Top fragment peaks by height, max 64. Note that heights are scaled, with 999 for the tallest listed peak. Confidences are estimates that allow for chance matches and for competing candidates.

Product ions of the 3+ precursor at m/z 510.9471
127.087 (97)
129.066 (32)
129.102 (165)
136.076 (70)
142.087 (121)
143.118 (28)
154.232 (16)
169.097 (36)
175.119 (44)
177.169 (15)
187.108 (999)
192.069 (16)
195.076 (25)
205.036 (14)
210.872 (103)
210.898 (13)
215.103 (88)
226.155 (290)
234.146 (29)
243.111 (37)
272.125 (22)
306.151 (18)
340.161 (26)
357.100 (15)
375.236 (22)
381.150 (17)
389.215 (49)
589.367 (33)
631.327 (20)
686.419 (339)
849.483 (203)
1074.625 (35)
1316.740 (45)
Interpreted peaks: y1 +R (175.119), y3 +SL (375.236), y5 +TL (589.367), y6 +P (686.419), y7 +Y (849.483), y9 +PK (1074.625), y12 +GAN (1316.740), b2 +DV (215.103), b3 +G (272.125), a2 (187.108), internal GA (129.066), internal PK (226.155), internal GAN (243.111), internal GANP (340.161), internal PKY (389.215), immonium Y (136.076)
Peptide: DVGANPKYPTLSLR (confidence 0.99)
Mass error: -0.5 ppm
Share of listed intensity explained: 76%
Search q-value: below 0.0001
Source protein: Isoleucine--tRNA ligase (ileS, Q45477)
Species: Bacillus subtilis
Residues whose order the peaks leave open: D1-V2, A4-N5, P6-K7, T10-L11, S12-L13

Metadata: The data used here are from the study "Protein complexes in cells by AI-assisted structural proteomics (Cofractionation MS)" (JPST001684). Sample organism: Bacillus subtilis subsp. subtilis str. 168. The sample: strain: 168. Peptides were generated by digestion with trypsin. Mass spectrometer: Q Exactive.